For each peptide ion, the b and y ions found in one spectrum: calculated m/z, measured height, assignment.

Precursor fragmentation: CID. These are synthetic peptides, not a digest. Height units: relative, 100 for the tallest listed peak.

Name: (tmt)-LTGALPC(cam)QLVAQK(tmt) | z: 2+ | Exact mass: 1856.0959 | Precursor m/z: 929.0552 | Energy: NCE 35
Mass | RelativeIntensity [%] | Annotation
343.254 | 7 | b(1)
376.276 | 9 | y(1)
444.302 | 6 | b(2)
501.323 | 12 | b(3)
504.334 | 10 | y(2)
572.361 | 51 | b(4)
575.371 | 25 | y(3)
586.837 | 2 | y(8)++
674.440 | 11 | y(4)
685.445 | 72 | b(5)
757.932 | 1 | y(12)++
782.497 | 1 | b(6)
787.524 | 7 | y(5)
915.582 | 3 | y(6)
942.528 | 2 | b(7)
1070.587 | 6 | b(8)
1075.613 | 3 | y(7)
1172.666 | 100 | y(8)
1183.671 | 10 | b(9)
1282.739 | 15 | b(10)
1285.750 | 15 | y(9)
1353.776 | 7 | b(11)
1356.787 | 4 | y(10)
1413.809 | 11 | y(11)
1481.835 | 7 | b(12)
1514.856 | 13 | y(12)

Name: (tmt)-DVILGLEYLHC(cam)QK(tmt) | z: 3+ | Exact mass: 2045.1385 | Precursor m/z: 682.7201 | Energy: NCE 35
Mass | RelativeIntensity [%] | Annotation
332.686 | 4 | y(3)++
345.197 | 11 | b(1)
376.276 | 68 | y(1)
401.216 | 52 | y(4)++
444.266 | 5 | b(2)
457.758 | 18 | y(5)++
504.334 | 38 | y(2)
539.289 | 27 | y(6)++
557.350 | 14 | b(3)
603.811 | 2 | y(7)++
660.353 | 18 | y(8)++
664.365 | 100 | y(3)
670.434 | 21 | b(4)
688.863 | 4 | y(9)++
691.898 | 18 | b(10)++
727.455 | 25 | b(5)
745.405 | 7 | y(10)++
771.913 | 62 | b(11)++
801.424 | 61 | y(4)
801.947 | 32 | y(11)++
835.942 | 46 | b(12)++
840.539 | 14 | b(6)
851.482 | 11 | y(12)++
914.508 | 18 | y(5)
969.582 | 46 | b(7)
1077.571 | 4 | y(6)
1132.645 | 23 | b(8)
1206.614 | 5 | y(7)
1245.729 | 29 | b(9)

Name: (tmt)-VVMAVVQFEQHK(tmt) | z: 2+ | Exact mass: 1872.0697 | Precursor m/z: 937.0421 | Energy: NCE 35
Mass | RelativeIntensity [%] | Annotation
329.239 | 31 | b(1)
376.276 | 51 | y(1)
428.307 | 37 | b(2)
513.335 | 35 | y(2)
523.285 | 4 | y(6)++
559.348 | 50 | b(3)
572.819 | 5 | y(7)++
622.353 | 2 | y(8)++
630.385 | 88 | b(4)
641.393 | 24 | y(3)
657.872 | 1 | y(9)++
723.392 | 24 | y(10)++
729.453 | 100 | b(5)
749.408 | 6 | b(11)++
770.436 | 35 | y(4)
772.926 | 11 | y(11)++
828.521 | 75 | b(6)
917.504 | 57 | y(5)
956.580 | 37 | b(7)
1045.563 | 40 | y(6)
1103.648 | 20 | b(8)
1144.631 | 82 | y(7)
1232.691 | 32 | b(9)
1243.700 | 42 | y(8)
1314.737 | 43 | y(9)
1360.750 | 20 | b(10)
1445.777 | 38 | y(10)
1497.809 | 15 | b(11)
1544.846 | 36 | y(11)

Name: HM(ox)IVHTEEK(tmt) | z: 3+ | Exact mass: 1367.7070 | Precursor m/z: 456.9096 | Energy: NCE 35
Mass | RelativeIntensity [%] | Annotation
285.102 | 16 | b(2)
317.684 | 37 | y(3)++
368.208 | 63 | y(4)++
376.276 | 37 | y(1)
398.186 | 11 | b(3)
432.705 | 26 | b(7)++
486.272 | 11 | y(6)++
497.254 | 37 | b(4)
505.318 | 95 | y(2)
542.814 | 42 | y(7)++
616.331 | 100 | y(8)++
634.361 | 74 | y(3)
735.409 | 32 | y(4)

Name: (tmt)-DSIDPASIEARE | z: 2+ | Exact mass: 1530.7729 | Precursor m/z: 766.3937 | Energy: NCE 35
Mass | RelativeIntensity [%] | Annotation
304.162 | 2 | y(2)
345.197 | 45 | b(1)
375.199 | 16 | y(3)
388.201 | 3 | y(7)++
432.229 | 2 | b(2)
494.241 | 2 | y(9)++
504.241 | 3 | y(4)
545.313 | 5 | b(3)
550.783 | 5 | y(10)++
594.299 | 4 | y(11)++
617.325 | 6 | y(5)
660.340 | 65 | b(4)
692.867 | 100 | b(11)++
704.357 | 7 | y(6)
775.394 | 3 | y(7)
828.430 | 8 | b(6)
872.447 | 67 | y(8)
915.462 | 8 | b(7)
987.474 | 5 | y(9)
1028.546 | 6 | b(8)
1100.558 | 2 | y(10)
1157.589 | 20 | b(9)
1187.590 | 29 | y(11)
1228.626 | 8 | b(10)

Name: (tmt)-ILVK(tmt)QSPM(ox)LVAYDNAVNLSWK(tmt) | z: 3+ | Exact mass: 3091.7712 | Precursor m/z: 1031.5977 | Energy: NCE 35
Mass | RelativeIntensity [%] | Annotation
343.254 | 8 | b(1)
376.276 | 32 | y(1)
456.338 | 8 | b(2)
520.865 | 8 | b(5)++
555.407 | 8 | b(3)
562.355 | 12 | y(2)
564.381 | 8 | b(6)++
649.387 | 24 | y(3)
686.425 | 8 | b(8)++
719.880 | 8 | y(10)++
742.967 | 24 | b(9)++
755.399 | 8 | y(11)++
762.471 | 12 | y(4)
792.502 | 40 | b(10)++
804.933 | 36 | y(12)++
828.020 | 36 | b(11)++
861.475 | 4 | y(13)++
876.514 | 36 | y(5)
909.552 | 16 | b(12)++
912.665 | 8 | b(4)
934.993 | 24 | y(14)++
967.065 | 100 | b(13)++
975.582 | 40 | y(6)
983.519 | 28 | y(15)++
1040.723 | 4 | b(5)
1046.620 | 8 | y(7)
1059.605 | 36 | b(15)++
1109.140 | 32 | b(16)++
1127.755 | 16 | b(6)
1160.662 | 20 | y(8)
1166.161 | 8 | b(17)++
1222.703 | 36 | b(18)++
1266.219 | 12 | b(19)++
1269.693 | 8 | y(18)++
1275.689 | 16 | y(9)
1319.227 | 8 | y(19)++
1359.259 | 4 | b(20)++
1375.769 | 12 | y(20)++
1438.753 | 20 | y(10)
1509.790 | 20 | y(11)
1583.996 | 4 | b(10)
1608.858 | 4 | y(12)

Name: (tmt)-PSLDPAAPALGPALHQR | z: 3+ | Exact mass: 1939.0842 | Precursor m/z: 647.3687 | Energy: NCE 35
Mass | RelativeIntensity [%] | Annotation
303.178 | 4 | y(2)
361.209 | 14 | y(6)++
389.720 | 12 | y(7)++
414.255 | 2 | b(2)
440.236 | 9 | y(3)
481.780 | 2 | y(9)++
527.339 | 6 | b(3)
530.307 | 49 | y(10)++
553.320 | 9 | y(4)
565.825 | 7 | y(11)++
601.344 | 1 | y(12)++
624.358 | 5 | y(5)
649.870 | 5 | y(13)++
721.410 | 46 | y(6)
739.419 | 2 | b(5)
763.926 | 1 | y(15)++
778.432 | 67 | y(7)
810.456 | 19 | b(6)
819.464 | 8 | b(15)++
881.493 | 100 | b(7)
883.494 | 19 | b(16)++
891.516 | 15 | y(8)
962.553 | 5 | y(9)
1049.583 | 10 | b(9)
1059.606 | 20 | y(10)
1162.667 | 4 | b(10)
1219.688 | 5 | b(11)

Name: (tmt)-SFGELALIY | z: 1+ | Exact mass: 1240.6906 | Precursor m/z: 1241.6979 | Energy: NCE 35
Mass | RelativeIntensity [%] | Annotation
464.271 | 2 | b(2)
521.292 | 3 | b(3)
650.335 | 21 | b(4)
763.419 | 27 | b(5)
834.456 | 68 | b(6)
947.540 | 100 | b(7)
1060.624 | 93 | b(8)

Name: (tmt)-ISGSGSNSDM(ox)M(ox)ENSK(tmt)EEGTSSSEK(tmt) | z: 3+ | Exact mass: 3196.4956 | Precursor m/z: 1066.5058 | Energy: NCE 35
Mass | RelativeIntensity [%] | Annotation
766.414 | 17 | y(5)
870.954 | 50 | y(12)++
924.484 | 50 | y(7)
1008.474 | 33 | b(15)++
1034.495 | 100 | b(9)
1082.511 | 33 | y(15)++
1137.517 | 17 | b(17)++
1411.621 | 17 | b(23)++
1428.132 | 33 | y(23)++
1457.609 | 33 | b(12)